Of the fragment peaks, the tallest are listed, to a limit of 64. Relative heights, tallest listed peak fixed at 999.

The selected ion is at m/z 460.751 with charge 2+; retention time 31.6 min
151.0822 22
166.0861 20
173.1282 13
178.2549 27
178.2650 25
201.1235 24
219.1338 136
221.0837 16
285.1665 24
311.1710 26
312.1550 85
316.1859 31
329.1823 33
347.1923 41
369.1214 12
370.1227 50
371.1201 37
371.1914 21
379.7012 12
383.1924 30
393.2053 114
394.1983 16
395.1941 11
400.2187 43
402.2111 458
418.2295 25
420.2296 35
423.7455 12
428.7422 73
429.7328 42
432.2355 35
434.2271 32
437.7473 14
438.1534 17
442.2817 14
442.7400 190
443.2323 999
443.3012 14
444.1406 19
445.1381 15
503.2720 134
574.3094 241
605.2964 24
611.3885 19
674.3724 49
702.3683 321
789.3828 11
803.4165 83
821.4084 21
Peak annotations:
  201.12 y2-18
  219.13 y2
  285.17 b2
  329.18 y3-18
  347.19 y3
  393.21 b7-18(2+)
  400.22 y4-18
  402.21 b7(2+)
  418.23 y4
  432.24 b3
  503.27 b4
  574.31 b5
  702.37 b6
  803.42 b7
Candidate sequences:
1) RQFAAQTV (99%)
Modified residues: none
Bond coverage: 6 of 7
Order not fixed by the main ion series: R1-Q2
Likely also present: VM(ox)KTEPSI (2+), giving y3 316.19, b5 605.30, y6 674.37, b7 789.38, y7 821.41

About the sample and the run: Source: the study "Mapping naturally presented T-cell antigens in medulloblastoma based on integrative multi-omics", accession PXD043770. The sample was taken from Homo sapiens. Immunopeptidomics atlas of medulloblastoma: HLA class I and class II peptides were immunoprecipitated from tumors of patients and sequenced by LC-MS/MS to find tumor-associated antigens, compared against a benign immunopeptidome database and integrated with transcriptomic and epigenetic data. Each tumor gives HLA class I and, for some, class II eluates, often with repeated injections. Sample details: material: brain tumor tissue; clinical group: medulloblastoma; extract: HLA class I immunoprecipitation (W6/32). These are peptides measured without any protease digest. These are CID spectra acquired on Orbitrap Fusion Lumos.